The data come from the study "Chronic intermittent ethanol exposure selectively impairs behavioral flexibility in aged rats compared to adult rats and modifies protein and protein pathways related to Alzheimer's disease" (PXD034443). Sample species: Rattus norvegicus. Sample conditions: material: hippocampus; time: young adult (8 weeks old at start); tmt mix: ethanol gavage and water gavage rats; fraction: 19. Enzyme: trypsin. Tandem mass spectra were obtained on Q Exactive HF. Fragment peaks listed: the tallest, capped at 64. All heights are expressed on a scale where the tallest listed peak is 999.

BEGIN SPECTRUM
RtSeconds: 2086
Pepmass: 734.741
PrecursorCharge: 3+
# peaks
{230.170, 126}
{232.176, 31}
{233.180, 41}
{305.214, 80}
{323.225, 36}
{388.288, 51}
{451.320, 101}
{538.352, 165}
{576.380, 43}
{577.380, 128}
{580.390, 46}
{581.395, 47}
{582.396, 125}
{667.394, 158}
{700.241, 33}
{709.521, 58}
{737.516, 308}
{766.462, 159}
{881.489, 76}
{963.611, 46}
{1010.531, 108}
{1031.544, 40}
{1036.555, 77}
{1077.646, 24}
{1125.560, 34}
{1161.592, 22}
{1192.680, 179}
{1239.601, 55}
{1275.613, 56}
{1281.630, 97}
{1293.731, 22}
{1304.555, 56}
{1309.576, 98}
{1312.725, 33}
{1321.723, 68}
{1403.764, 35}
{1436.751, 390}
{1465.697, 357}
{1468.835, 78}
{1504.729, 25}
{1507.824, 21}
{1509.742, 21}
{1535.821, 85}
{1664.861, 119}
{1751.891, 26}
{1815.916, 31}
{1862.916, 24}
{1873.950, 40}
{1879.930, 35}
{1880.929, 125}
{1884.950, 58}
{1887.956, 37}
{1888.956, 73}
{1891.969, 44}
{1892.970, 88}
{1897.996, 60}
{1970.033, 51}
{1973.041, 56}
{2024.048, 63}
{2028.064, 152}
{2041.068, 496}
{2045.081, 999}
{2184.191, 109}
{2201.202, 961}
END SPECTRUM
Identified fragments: [(305.214, "cleaved tag"), (451.320, "y1"), (538.352, "y2"), (667.394, "y3"), (700.241, "int. PENDED"), (709.521, "a1"), (737.516, "b1"), (766.462, "y4"), (881.489, "y5"), (963.611, "b3"), (1010.531, "y6"), (1077.646, "b4"), (1125.560, "y7"), (1192.680, "b5"), (1239.601, "y8"), (1293.731, "a6"), (1321.723, "b6"), (1436.751, "b7"), (1465.697, "y10"), (1507.824, "a8"), (1535.821, "b8"), (1664.861, "b9"), (1751.891, "b10")]
Leading candidate: [TMTpro]-K[TMTpro]PENDEDVESK[TMTpro], high, 99%
Modified residues: a TMTpro tag on the N-terminus, a TMTpro tag on K1 and a TMTpro tag on K11 | Molecular formula: C76[13C]21H159N17[15N]6O33 | Explained intensity: 36% | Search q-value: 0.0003 | From protein: Zinc transporter ZIP6 (Slc39a6, Q4V887) | Precursor neutral mass: 2201.201 Da